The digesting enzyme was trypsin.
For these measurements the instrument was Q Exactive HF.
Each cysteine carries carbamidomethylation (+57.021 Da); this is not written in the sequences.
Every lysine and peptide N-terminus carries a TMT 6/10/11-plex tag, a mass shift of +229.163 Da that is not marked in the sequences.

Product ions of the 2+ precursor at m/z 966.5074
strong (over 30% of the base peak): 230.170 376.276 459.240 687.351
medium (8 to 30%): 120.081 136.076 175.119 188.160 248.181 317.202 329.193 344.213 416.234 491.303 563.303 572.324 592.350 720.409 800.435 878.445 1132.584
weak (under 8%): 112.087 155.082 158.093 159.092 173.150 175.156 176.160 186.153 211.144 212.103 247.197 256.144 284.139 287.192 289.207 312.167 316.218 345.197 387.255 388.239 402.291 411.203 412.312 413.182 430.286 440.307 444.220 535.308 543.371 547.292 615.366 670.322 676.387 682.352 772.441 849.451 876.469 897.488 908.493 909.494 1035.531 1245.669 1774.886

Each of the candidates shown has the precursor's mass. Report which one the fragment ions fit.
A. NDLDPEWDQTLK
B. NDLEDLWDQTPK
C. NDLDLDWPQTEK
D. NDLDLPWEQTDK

D, NDLDLPWEQTDK.

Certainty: 0.99
Marked peaks: 687.351 is b4, 230.170 is tag ion, 376.276 is y1, 459.240 is b2, 800.435 is b5, 1132.584 is y7, 344.213 is b1, 720.409 is y4, 592.350 is y3, 572.324 is b3, 491.303 is y2, 849.451 is y5, 1245.669 is y8, 772.441 is a5, 159.092 is W immonium, 284.139 is int PW, 413.182 is int PWE, 316.218 is a1, 1035.531 is y6, 256.144 is int PW-28, 670.322 is b4-17, 211.144 is int LP, 897.488 is b6